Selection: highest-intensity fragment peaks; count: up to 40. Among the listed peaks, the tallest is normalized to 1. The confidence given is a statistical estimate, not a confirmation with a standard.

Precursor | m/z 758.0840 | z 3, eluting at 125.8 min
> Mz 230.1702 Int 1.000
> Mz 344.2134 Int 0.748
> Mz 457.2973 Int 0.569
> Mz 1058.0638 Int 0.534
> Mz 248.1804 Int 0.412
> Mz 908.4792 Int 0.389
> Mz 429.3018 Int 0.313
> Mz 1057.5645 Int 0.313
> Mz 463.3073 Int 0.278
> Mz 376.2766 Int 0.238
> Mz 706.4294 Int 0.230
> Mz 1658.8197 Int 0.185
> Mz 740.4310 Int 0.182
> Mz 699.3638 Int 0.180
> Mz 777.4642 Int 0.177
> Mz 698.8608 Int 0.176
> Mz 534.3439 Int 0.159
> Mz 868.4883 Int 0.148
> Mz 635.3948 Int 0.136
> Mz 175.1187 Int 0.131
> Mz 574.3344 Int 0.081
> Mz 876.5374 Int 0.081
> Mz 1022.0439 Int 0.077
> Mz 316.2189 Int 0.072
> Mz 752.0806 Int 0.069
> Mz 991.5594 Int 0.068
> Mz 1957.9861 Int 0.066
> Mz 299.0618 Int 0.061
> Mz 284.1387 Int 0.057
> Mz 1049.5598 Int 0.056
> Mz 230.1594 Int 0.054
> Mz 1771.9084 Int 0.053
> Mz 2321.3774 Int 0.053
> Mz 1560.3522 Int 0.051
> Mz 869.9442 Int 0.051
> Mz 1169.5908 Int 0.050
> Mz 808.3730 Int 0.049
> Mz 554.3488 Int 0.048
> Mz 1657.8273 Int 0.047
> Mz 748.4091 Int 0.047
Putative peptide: (+229.16)-NLPWQQERDVAATASK(+229.16)
Match probability: 0.99
Not ruled out: none found
Molecular formula: C94[13C]8H164N26[15N]2O30
Theoretical neutral mass: 2271.2377 Da
Precursor mass error: -3.3 ppm
Share of listed intensity explained: 70%
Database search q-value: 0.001
From protein: Transport and Golgi organization protein 1 homolog (MIA3, Q5JRA6)
Position in protein: 654-669
Species: Homo sapiens
Measured neutral mass: 2271.230 Da
Residues the ladder does not order: Q6-E7
Labelled peaks: 230.1702 intact tag, 284.1387 int(PW), 316.2189 a1, 344.2134 b1, 376.2766 y1, 429.3018 a2, 457.2973 b2, 463.3073 y2, 534.3439 y3, 554.3488 b3, 574.3344 y9(2+), 635.3948 y4, 698.8608 b9(2+), 699.3638 b9(2+) M+1, 706.4294 y5, 740.4310 b4, 752.0806 precursor-H2O(3+), 777.4642 y6, 868.4883 b5, 876.5374 y7, 908.4792 y14(2+), 991.5594 y8

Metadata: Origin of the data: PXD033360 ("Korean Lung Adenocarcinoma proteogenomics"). Species: Homo sapiens. Digest: trypsin. The instrument in this experiment was Q Exactive; ions were fragmented by HCD.